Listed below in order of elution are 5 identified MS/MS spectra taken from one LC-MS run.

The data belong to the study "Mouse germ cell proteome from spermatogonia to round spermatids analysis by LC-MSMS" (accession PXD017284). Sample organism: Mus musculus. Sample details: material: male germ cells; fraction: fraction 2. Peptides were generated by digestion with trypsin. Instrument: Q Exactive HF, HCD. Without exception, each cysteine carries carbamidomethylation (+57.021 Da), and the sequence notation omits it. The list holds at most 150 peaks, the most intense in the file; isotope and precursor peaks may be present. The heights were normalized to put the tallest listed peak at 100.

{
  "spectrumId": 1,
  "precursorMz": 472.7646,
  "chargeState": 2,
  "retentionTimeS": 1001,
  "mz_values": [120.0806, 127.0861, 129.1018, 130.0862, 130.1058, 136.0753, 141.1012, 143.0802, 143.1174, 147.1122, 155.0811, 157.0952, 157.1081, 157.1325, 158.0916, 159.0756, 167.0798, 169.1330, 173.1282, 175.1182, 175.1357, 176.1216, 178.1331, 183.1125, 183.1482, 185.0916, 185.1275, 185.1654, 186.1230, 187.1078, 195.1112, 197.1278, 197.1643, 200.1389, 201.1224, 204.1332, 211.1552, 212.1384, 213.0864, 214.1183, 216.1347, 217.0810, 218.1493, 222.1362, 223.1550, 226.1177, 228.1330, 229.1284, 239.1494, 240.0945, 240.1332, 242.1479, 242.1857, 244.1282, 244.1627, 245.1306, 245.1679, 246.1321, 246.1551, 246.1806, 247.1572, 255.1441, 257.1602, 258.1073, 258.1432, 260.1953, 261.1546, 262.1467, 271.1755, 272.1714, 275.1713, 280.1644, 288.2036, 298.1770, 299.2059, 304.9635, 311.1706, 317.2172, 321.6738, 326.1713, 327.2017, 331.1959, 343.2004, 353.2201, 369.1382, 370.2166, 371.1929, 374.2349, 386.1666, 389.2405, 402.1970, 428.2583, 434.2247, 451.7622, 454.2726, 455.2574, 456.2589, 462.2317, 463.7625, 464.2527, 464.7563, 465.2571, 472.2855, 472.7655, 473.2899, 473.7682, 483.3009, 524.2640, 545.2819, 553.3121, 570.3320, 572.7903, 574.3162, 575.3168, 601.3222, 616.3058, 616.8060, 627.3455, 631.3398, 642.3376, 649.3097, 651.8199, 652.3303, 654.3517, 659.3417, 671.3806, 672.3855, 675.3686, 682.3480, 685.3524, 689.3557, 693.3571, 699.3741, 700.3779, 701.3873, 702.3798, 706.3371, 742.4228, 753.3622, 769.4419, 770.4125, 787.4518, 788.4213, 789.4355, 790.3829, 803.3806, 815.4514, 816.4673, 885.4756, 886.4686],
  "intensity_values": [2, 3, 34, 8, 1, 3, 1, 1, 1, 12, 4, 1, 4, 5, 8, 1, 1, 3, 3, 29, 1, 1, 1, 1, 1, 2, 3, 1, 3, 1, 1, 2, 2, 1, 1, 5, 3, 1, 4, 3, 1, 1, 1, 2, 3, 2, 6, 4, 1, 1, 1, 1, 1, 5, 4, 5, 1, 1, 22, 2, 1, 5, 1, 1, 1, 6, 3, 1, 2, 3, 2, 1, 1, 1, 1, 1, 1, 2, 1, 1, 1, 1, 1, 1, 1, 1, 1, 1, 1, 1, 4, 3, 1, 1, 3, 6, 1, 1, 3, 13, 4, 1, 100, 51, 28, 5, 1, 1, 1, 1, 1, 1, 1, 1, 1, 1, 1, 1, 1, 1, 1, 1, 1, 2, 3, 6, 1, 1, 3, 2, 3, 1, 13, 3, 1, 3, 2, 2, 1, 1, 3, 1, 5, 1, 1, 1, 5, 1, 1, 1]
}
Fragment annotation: 175.1182 (y1) | 246.1551 (y2) | 462.2317 (y4) | 689.3557 (y6) | 788.4213 (y7) | 370.2166 (b3) | 483.3009 (b4) | 570.3320 (b5) | 699.3741 (b6) | 770.4125 (b7) | 157.1081 (y1-H2O) | 158.0916 (y1-NH3) | 229.1284 (y2-NH3) | 239.1494 (b2-NH3) | 553.3121 (b5-NH3) | 682.3480 (b6-NH3) | 671.3806 (a6) | 742.4228 (a7) | 463.7625 (parent-H2O++) | 464.2527 (parent-NH3++) | 472.7655 (parent++) | 327.2017 (VNL internal) | 176.1216 (y1 isotope) | 247.1572 (y2 isotope) | 464.7563 (parent-NH3++ isotope) | 465.2571 (parent-NH3++ 2nd isotope) | 672.3855 (a6 isotope) | 700.3779 (b6 isotope) | 701.3873 (b6 2nd isotope)
Best hit: RVNLSEAR, very high, 99%
Likely also present: KLQEQLGK (2+, m/z 472.28): 147.1122 (y1) | 204.1332 (y2) | 242.1857 (b2) | 317.2172 (y3) | 574.3162 (y5) | 627.3455 (b5) | 702.3798 (y6)

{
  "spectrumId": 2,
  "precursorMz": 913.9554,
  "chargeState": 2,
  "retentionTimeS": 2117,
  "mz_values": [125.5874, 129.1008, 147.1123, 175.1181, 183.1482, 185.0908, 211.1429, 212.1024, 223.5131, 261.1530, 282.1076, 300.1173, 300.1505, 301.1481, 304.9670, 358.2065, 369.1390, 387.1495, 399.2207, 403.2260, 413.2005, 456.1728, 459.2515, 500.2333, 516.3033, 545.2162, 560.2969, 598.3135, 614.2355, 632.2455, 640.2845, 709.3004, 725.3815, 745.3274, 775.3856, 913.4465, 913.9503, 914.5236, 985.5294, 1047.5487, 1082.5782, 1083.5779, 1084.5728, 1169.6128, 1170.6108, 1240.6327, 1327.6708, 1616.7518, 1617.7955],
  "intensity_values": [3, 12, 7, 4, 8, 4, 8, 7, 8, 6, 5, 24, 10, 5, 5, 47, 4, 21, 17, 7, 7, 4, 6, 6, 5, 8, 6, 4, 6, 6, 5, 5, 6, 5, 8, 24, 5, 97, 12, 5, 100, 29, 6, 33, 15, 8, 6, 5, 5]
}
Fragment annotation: 147.1123 (y1) | 261.1530 (y2) | 358.2065 (y3) | 459.2515 (y4) | 560.2969 (y5) | 775.3856 (y7) | 985.5294 (y9) | 1082.5782 (y10) | 1169.6128 (y11) | 1240.6327 (y12) | 1327.6708 (y13) | 1616.7518 (y16) | 211.1429 (b2) | 413.2005 (b4) | 500.2333 (b5) | 745.3274 (b8) | 129.1008 (y1-H2O) | 640.2845 (b7-H2O) | 183.1482 (a2) | 913.9503 (parent++) | 185.0908 (PS internal) | 212.1024 (PN internal) | 282.1076 (PSD-H2O internal) | 300.1173 (PSD internal) | 300.1505 (TTP internal) | 387.1495 (PSDS internal) | 545.2162 (PSDSSA internal) | 1083.5779 (y10 isotope) | 1084.5728 (y10 2nd isotope) | 1170.6108 (y11 isotope)
Best hit: LPSDSSASPPLSQTTPNK, very high, 99%

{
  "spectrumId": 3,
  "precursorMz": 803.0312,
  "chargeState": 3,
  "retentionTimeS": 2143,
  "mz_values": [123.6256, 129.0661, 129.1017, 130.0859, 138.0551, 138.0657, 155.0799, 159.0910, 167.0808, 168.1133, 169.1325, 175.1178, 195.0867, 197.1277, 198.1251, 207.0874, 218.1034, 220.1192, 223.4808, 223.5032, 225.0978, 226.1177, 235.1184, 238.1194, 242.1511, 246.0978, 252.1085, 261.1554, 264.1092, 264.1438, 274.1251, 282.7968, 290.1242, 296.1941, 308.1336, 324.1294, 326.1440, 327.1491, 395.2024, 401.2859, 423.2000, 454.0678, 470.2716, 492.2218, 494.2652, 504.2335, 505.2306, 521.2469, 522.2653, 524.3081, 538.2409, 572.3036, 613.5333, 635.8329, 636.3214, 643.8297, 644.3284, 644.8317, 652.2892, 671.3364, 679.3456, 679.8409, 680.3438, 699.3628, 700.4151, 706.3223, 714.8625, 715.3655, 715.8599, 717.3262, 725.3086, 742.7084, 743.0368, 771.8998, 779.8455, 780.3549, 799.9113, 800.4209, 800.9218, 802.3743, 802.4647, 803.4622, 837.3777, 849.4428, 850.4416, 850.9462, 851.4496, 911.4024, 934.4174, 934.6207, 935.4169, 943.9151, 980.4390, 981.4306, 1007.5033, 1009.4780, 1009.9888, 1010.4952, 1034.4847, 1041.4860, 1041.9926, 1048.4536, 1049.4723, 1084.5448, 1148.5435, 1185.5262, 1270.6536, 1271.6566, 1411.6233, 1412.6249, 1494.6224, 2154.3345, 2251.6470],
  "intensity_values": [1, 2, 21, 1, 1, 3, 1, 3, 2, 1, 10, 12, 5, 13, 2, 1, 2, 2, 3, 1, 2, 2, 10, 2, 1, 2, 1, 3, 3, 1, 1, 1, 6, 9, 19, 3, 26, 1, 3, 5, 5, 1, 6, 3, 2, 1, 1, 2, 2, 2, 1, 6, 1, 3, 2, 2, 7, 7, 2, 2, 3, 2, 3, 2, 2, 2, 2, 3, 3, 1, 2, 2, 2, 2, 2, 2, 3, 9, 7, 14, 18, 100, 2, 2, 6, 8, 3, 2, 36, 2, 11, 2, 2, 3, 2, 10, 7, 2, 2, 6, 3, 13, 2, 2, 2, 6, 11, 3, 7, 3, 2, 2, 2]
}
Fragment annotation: 175.1178 (y1) | 521.2469 (y5) | 652.2892 (y6) | 837.3777 (y8) | 934.4174 (y9) | 1048.4536 (y10) | 1185.5262 (y11) | 1411.6233 (y13) | 706.3223 (y13++) | 779.8455 (y14++) | 1041.4860 (y19++) | 326.1440 (b3) | 423.2000 (b4) | 522.2653 (b5) | 849.4428 (b8) | 943.9151 (b17++) | 504.2335 (y5-NH3) | 1009.4780 (y19-CH4SO++) | 308.1336 (b3-H2O) | 395.2024 (a4) | 296.1941 (PVV internal) | 524.3081 (PVVID internal) | 327.1491 (b3 isotope) | 935.4169 (y9 isotope) | 1009.9888 (y19-CH4SO++ isotope) | 1010.4952 (y19-CH4SO++ 2nd isotope) | 1041.9926 (y19++ isotope) | 1412.6249 (y13 isotope)
Best hit: TSHPVVIDM[+15.9949]PEHNPGQMGGTMR, very high, 99%

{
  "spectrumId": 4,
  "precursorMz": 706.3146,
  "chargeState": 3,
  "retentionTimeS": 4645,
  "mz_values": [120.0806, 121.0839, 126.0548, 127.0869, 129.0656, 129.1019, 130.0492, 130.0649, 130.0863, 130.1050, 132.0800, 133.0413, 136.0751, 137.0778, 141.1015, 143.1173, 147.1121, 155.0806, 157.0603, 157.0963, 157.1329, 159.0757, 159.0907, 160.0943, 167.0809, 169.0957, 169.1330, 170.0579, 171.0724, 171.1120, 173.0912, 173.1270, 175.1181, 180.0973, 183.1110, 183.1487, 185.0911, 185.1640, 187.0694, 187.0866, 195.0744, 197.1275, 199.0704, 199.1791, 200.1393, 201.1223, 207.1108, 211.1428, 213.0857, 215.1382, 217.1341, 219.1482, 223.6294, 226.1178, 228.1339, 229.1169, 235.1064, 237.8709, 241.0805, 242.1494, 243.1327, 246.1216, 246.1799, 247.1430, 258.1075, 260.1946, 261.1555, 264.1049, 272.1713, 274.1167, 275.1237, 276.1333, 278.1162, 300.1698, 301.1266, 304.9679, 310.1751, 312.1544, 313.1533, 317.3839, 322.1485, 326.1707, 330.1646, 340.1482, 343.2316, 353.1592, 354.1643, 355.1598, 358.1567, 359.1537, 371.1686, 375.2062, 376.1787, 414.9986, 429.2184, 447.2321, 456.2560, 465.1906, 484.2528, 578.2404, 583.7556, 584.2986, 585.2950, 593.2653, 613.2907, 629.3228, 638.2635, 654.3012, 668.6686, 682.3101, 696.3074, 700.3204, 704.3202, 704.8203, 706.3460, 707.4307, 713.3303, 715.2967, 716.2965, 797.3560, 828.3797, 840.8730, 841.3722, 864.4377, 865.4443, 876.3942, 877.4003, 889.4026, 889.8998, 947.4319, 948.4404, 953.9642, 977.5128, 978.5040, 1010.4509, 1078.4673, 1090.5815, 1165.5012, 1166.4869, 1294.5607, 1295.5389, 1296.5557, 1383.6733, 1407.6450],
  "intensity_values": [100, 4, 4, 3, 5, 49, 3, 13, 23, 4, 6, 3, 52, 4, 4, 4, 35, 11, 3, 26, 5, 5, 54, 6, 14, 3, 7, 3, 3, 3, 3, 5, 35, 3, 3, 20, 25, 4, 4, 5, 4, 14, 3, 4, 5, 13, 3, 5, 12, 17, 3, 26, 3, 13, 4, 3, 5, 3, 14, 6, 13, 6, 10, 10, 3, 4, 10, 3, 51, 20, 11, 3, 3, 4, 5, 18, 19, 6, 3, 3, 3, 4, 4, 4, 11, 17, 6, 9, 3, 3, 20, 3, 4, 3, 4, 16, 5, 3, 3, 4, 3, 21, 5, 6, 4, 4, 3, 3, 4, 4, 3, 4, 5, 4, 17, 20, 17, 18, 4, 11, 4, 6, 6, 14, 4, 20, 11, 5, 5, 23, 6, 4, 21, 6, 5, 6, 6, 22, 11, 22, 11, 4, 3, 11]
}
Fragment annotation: 147.1121 (y1) | 310.1751 (y2) | 447.2321 (y3) | 713.3303 (y5) | 876.3942 (y6) | 947.4319 (y7) | 1078.4673 (y8) | 1165.5012 (y9) | 704.3202 (y11++) | 797.3560 (y12++) | 840.8730 (y13++) | 889.4026 (y14++) | 593.2653 (y14+++) | 241.0805 (b2) | 340.1482 (b3) | 129.1019 (y1-H2O) | 130.0863 (y1-NH3) | 696.3074 (y5-NH3) | 213.0857 (a2) | 312.1544 (a3) | 700.3204 (parent-H2O+++) | 326.1707 (EVP internal) | 330.1646 (LES internal) | 353.1592 (PSW-H2O internal) | 371.1686 (PSW internal) | 484.2528 (PSWL internal) | 613.2907 (PSWLE internal) | 136.0751 (imm Y) | 159.0907 (imm W) | 137.0778 (imm Y isotope) | 160.0943 (imm W isotope) | 354.1643 (PSW-H2O internal isotope) | 704.8203 (y11++ isotope) | 841.3722 (y13++ isotope) | 877.4003 (y6 isotope) | 889.8998 (y14++ isotope) | 948.4404 (y7 isotope)
Best hit: [-17.0265]-QEVPSWLESMAYEHHYK, very high, 99%

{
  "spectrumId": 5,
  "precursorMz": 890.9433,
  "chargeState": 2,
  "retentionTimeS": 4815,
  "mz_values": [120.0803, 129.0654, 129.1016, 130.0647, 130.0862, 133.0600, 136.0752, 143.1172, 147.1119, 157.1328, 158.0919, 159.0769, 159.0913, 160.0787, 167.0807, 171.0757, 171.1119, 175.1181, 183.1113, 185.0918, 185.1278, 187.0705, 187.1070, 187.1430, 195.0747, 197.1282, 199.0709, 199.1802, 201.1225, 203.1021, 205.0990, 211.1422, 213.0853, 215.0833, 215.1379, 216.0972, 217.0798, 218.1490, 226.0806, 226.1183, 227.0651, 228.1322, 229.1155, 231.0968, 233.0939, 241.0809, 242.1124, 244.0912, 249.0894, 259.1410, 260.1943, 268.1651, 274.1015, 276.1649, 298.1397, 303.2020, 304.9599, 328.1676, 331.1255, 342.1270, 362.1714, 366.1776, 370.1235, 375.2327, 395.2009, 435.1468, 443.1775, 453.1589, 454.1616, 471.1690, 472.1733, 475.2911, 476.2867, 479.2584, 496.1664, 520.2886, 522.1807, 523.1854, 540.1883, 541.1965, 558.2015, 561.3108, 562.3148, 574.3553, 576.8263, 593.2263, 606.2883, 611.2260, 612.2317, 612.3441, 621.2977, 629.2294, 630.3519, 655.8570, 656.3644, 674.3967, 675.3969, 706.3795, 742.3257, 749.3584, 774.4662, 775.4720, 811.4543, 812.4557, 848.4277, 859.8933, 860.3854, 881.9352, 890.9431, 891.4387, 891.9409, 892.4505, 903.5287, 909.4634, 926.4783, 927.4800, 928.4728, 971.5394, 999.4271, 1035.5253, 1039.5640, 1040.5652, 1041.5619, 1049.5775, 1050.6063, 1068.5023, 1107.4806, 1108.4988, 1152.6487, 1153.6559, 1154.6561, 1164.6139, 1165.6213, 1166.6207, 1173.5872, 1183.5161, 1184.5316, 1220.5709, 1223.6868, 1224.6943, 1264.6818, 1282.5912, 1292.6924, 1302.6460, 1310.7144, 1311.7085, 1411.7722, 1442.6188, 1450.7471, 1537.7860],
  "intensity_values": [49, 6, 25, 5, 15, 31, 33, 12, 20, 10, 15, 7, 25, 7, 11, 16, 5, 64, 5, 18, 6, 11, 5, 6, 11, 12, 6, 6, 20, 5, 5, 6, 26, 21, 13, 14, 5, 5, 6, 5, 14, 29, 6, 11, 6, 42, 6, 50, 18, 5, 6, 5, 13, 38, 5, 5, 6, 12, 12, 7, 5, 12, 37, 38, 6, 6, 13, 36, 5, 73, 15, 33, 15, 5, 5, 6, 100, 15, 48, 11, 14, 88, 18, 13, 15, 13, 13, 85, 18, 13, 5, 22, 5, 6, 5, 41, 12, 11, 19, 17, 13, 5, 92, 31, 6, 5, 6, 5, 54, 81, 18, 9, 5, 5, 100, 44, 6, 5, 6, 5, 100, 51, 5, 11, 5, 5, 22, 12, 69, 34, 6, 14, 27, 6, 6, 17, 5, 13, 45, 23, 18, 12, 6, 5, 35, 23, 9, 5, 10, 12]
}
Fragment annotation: 175.1181 (y1) | 276.1649 (y2) | 375.2327 (y3) | 561.3108 (y4) | 674.3967 (y5) | 811.4543 (y6) | 926.4783 (y7) | 1039.5640 (y8) | 520.2886 (y8++) | 1152.6487 (y9) | 576.8263 (y9++) | 1223.6868 (y10) | 612.3441 (y10++) | 1310.7144 (y11) | 655.8570 (y11++) | 1411.7722 (y12) | 706.3795 (y12++) | 241.0809 (b2) | 370.1235 (b3) | 471.1690 (b4) | 558.2015 (b5) | 742.3257 (b7) | 1107.4806 (b10) | 1220.5709 (b11) | 158.0919 (y1-NH3) | 259.1410 (y2-NH3) | 1292.6924 (y11-H2O) | 453.1589 (b4-H2O) | 540.1883 (b5-H2O) | 611.2260 (b6-H2O) | 213.0853 (a2) | 342.1270 (a3) | 443.1775 (a4) | 881.9352 (parent-H2O++) | 890.9431 (parent++) | 157.1328 (AL-CO internal) | 159.0769 (SA internal) | 183.1113 (VT-H2O internal) | 185.1278 (AL internal) | 201.1225 (VT internal) | 203.1021 (ET-CO internal) | 229.1155 (LD internal) | 231.0968 (ET internal) | 366.1776 (LDH internal) | 479.2584 (LLDH internal) | 159.0913 (imm W) | 454.1616 (b4-H2O isotope) | 472.1733 (b4 isotope) | 541.1965 (b5-H2O isotope) | 562.3148 (y4 isotope) | 612.2317 (b6-H2O isotope) | 656.3644 (y11++ isotope) | 675.3969 (y5 isotope) | 812.4557 (y6 isotope) | 891.4387 (parent++ isotope) | 891.9409 (parent++ 2nd isotope) | 892.4505 (parent++ 3rd isotope) | 927.4800 (y7 isotope) | 1040.5652 (y8 isotope) | 1041.5619 (y8 2nd isotope) | 1153.6559 (y9 isotope) | 1154.6561 (y9 2nd isotope) | 1224.6943 (y10 isotope) | 1311.7085 (y11 isotope)
Best hit: [-17.0265]-QEETSALLDHIWVTR, very high, 99%